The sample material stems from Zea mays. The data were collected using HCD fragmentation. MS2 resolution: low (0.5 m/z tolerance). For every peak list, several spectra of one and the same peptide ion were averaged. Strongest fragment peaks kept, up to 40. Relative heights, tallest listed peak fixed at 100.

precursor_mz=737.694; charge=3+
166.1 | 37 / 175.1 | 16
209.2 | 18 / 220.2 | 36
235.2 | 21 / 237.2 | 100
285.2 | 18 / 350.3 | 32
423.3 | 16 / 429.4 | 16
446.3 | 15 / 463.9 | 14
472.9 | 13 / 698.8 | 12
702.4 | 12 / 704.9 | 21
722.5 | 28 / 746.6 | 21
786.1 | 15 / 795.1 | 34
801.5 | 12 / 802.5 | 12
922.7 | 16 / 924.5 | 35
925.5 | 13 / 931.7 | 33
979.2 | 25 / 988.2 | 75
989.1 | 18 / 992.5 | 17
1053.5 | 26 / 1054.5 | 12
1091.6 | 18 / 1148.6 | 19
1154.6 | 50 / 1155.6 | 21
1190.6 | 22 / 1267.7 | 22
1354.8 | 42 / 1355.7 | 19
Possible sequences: {"VHLGDTPHSLTESDFESLAR": 0.99}
Calculated mass: 2210.0604 Da
Assigned peaks: 175.1 -> y1 +R, 446.3 -> y4 +SLA, 722.5 -> y6 +FE, 924.5 -> y8 +SD, 1053.5 -> y9 +E, 1154.6 -> y10 +T, 1267.7 -> y11 +L, 1354.8 -> y12 +S, 746.6 -> y13^2+ +H, 795.1 -> y14^2+ +P, 931.7 -> y17^2+ +GDT, 988.2 -> y18^2+ +L, 704.9 -> y19^3+ +H, 237.2 -> b2 +VH, 350.3 -> b3 +L, 472.9 -> b9^2+, 786.1 -> y14-H2O^2+, 922.7 -> y17-H2O^2+, 979.2 -> y18-H2O^2+, 702.4 -> b7-H2O, 209.2 -> a2, 429.4 -> b8^2+ or y4-NH3, 925.5 -> y8 isotope, 1054.5 -> y9 isotope, 1155.6 -> y10 isotope, 1355.7 -> y12 isotope